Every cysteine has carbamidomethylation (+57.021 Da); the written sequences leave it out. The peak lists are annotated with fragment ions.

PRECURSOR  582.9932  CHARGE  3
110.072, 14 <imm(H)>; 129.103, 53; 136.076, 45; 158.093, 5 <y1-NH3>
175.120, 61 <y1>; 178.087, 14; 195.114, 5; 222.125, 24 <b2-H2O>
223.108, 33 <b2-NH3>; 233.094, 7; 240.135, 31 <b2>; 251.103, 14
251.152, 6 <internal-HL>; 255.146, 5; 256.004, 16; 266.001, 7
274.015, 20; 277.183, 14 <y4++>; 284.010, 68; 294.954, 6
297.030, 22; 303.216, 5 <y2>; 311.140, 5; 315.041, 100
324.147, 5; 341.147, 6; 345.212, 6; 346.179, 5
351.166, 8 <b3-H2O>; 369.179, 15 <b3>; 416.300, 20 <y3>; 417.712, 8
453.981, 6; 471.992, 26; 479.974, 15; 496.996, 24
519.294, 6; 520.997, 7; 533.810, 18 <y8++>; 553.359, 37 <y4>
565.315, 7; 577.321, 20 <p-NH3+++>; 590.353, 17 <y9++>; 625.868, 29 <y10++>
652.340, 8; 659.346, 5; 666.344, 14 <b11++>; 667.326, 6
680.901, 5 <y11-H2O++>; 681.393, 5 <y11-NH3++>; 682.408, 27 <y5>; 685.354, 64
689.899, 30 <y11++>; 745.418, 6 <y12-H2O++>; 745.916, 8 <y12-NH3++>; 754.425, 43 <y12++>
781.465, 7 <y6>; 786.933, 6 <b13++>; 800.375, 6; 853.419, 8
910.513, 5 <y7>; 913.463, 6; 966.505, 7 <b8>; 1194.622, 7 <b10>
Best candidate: [Gln->pyro-Glu]-QKEQALREVEHLKR
Probability: 99%
PTMs: cyclisation to pyroglutamate on the N-terminus; Monoisotopic mass: 1745.9537 Da; Mass error: +2.3 ppm; Matched intensity: 46%; Cleavages seen: 12 of 13; Protein: NF-kappa-B essential modulator (IKBKG, Q9Y6K9); Position in protein: 117-130; Measured neutral mass: 1745.958 Da

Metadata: The sample material stems from Homo sapiens. Protease: trypsin. Fragment ions were generated by HCD.